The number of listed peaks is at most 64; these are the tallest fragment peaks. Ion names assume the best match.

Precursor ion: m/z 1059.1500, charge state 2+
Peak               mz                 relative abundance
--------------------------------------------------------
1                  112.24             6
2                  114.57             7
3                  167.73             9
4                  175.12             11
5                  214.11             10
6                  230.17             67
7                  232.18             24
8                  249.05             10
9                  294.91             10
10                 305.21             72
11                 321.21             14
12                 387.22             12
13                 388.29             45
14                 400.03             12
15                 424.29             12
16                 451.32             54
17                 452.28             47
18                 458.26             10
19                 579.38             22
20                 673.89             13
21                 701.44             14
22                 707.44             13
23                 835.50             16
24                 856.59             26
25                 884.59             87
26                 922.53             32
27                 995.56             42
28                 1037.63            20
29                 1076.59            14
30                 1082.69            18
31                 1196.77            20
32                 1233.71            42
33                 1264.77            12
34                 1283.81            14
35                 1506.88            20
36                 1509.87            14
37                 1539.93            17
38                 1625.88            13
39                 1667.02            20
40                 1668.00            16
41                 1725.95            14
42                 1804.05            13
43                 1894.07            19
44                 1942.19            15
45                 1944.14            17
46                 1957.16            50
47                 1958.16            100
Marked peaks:
y1+ +K(+304.21): 451.32
y2+ +Q: 579.38
y3+ +Q: 707.44
y4+ +Q: 835.50
y5+ +S: 922.53
y8+ +PTL: 1233.71
b1+ +(+304.21)-F: 452.28
b2+ +K(+304.21): 884.59
b4+ +PT: 1082.69
a1+: 424.29
a2+: 856.59
cleaved tag: 305.21
ID: (+304.21)-FK(+304.21)PTLSQQQK(+304.21) [near certain]
Mods: a TMTpro tag on the N-terminus, a TMTpro tag on K2 and a TMTpro tag on K10
Molecular formula: C78[13C]21H164N18[15N]6O25
Precursor error: +1.3 ppm
Cleavages seen: 8 of 9
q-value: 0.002
Neutral mass: 2116.285 Da
Stretches of unproven order: P3-T4

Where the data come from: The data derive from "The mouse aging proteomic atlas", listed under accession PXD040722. Sample organism: Mus musculus. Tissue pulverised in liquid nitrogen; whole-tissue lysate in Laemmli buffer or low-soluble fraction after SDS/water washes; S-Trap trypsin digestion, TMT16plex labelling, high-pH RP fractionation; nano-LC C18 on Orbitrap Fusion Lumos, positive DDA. The sample: strain: C57BL/6J; genotype: wild type; mixed in run: ages 6, 15, 24 and 30 months. The proteins underwent trypsin digestion. Source instrument: Orbitrap Fusion Lumos.